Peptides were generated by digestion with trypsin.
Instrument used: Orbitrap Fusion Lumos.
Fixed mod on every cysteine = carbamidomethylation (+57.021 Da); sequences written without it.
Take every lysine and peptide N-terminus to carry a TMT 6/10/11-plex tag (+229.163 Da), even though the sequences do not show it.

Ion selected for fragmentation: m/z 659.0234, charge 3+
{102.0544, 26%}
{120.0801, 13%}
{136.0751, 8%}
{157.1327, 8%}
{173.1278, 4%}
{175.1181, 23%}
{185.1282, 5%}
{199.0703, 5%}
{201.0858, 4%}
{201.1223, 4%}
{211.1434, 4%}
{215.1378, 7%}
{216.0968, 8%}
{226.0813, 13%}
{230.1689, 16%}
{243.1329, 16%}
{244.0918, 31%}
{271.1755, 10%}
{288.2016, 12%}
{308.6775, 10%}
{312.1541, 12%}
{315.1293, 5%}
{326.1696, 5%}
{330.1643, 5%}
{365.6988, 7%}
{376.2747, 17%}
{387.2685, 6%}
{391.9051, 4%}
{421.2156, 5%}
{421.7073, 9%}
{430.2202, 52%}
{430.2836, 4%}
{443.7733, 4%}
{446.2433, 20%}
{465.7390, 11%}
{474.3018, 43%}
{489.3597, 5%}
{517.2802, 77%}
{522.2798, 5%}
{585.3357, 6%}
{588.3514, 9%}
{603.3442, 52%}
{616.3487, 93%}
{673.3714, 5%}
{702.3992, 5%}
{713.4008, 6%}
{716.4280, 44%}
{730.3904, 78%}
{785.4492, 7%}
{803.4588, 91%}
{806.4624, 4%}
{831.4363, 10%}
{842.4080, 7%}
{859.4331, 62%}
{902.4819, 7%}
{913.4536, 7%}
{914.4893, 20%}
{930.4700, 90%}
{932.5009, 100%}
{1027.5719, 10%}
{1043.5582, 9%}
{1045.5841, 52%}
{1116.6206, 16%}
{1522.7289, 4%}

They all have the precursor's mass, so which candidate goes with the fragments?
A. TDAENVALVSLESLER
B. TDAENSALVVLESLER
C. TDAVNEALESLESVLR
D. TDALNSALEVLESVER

C.

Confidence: very high, 99%
Fragment assignments: E immonium (102.0544) | int AL-CO (157.1327) | int SL-CO (173.1278) | y1 (175.1181) | int AL (185.1282) | int EA (201.0858) | int SL (201.1223) | int LE-CO (215.1378) | int NE-CO (216.0968) | int NE-H2O (226.0813) | tag ion (230.1689) | int LE (243.1329) | int NE (244.0918) | y2-NH3 (271.1755) | y2 (288.2016) | int LES-H2O (312.1541) | int NEA (315.1293) | int LES (330.1643) | y3 (387.2685) | b2 (446.2433) | y4 (474.3018) | b3 (517.2802) | y5-H2O (585.3357) | a4 (588.3514) | y5 (603.3442) | b4 (616.3487) | a5 (702.3992) | y6 (716.4280) | b5 (730.3904) | y7-H2O (785.4492) | y7 (803.4588) | a6 (831.4363) | b6-NH3 (842.4080) | b6 (859.4331) | y8-H2O (914.4893) | b7 (930.4700) | y8 (932.5009) | y9-H2O (1027.5719) | b8 (1043.5582) | y9 (1045.5841) | y10 (1116.6206)